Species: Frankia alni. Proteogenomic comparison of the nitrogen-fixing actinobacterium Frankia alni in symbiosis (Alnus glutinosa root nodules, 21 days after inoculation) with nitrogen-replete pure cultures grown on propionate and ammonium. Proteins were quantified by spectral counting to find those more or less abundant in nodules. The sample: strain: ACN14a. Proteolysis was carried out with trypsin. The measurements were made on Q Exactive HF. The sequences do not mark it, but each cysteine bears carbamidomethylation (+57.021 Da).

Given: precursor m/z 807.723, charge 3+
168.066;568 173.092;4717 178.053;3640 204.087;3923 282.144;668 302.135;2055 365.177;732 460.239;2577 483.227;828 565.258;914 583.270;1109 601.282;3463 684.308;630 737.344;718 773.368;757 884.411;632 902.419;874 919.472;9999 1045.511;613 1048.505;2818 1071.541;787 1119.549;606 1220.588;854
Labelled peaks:
919.472 → y9
460.239 → y9++
1048.505 → y10 +E
1119.549 → y11 +A
1220.588 → y12 +T
173.092 → b2 +TA
302.135 → b3 +E
601.282 → b6 +PTT
773.368 → b8 +TA
902.419 → b9 +E
583.270 → b6-H2O
Sequences that fit:
#1 TAEPTTTAEPTTTAEPTTTAEATK 0.90
Chemical formula: C100H165N25O44; Monoisotopic mass: 2420.1442 Da; Backbone bonds with an ion: 9 of 23; Protein: FAS1-like dehydratase domain-containing protein (FRAAL3372, Q0RKE2); Taxon: Frankia alni; Precursor neutral mass: 2420.147 Da; Order not fixed by the main ion series: T1-A2, P4-T6, T7-A8, P10-T12, P16-K24